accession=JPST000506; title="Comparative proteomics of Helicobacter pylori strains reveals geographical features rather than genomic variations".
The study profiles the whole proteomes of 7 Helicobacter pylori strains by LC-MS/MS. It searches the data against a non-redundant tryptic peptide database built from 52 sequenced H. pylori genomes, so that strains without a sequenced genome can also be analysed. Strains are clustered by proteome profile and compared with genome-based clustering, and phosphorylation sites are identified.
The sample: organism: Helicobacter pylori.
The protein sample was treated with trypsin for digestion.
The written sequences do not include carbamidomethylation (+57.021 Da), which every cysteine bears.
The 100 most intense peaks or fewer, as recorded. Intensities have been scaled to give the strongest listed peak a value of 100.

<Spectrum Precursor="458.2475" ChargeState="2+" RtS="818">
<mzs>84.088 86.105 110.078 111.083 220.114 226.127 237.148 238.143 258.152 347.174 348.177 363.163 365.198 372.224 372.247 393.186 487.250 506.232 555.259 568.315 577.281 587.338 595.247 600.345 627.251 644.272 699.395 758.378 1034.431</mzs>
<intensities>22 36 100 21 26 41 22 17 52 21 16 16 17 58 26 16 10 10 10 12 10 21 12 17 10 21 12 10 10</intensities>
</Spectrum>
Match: ESVLDPQK
P(correct): 90%
Modified residues: none; Calculated mass: 914.4709 Da; Mass error: +10.4 ppm; Share of listed intensity explained: 14%; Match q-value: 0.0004; Observed mass: 914.480 Da; Stretches of unproven order: E1-S2, P6-K8
Peak labels:
372.22  y3
487.25  y4
600.35  y5
699.40  y6